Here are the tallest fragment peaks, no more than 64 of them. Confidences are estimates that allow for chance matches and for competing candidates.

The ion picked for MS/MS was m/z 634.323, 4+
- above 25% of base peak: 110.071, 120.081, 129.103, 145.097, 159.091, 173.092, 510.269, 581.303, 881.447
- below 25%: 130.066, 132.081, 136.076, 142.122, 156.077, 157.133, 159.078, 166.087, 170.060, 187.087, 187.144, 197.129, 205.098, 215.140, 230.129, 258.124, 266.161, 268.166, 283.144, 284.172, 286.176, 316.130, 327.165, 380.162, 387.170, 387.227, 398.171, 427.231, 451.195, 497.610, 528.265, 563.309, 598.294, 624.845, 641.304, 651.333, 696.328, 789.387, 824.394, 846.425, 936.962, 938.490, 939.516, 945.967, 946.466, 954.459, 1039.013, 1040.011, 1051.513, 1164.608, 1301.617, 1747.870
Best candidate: TALTAWEALFEHLNIQDAPEHK [99%]
Modifications: none | Formula: C115H172N30O35 | Calculated mass: 2533.2601 Da | Intensity explained: 71% | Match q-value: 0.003 | Order not fixed by the main ion series: T1-A2, A8-L9, F10-E11, N14-I15, P19-E20, H21-K22
Ions assigned:
- a2, 145.097
- b2, 173.092
- imm(W), 159.091
- y4, 510.269
- imm(F), 120.081
- y1-H2O, 129.103
- imm(H), 110.071
- y5, 581.303
- y15²⁺, 881.447
- y2, 284.172
- y16²⁺ M+1, 946.466
- LT-H2O internal, 197.129
- y9, 1051.513
- b3-H2O, 268.166
- y6, 696.328
- AW internal, 258.124
- LT internal, 215.140
- y11²⁺, 651.333
- y16²⁺, 945.967
- y13²⁺, 789.387
- AW-CO internal, 230.129
- y16-H2O²⁺, 936.962
- b3, 286.176
- LT-CO internal, 187.144
- y2-H2O, 266.161
- y10, 1164.608
- y7, 824.394
- WE internal, 316.130
- y17²⁺, 1039.013
- b4, 387.227

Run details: The peptides come from proteins digested with trypsin. Peptides were fragmented with HCD and the spectra were recorded on Q Exactive.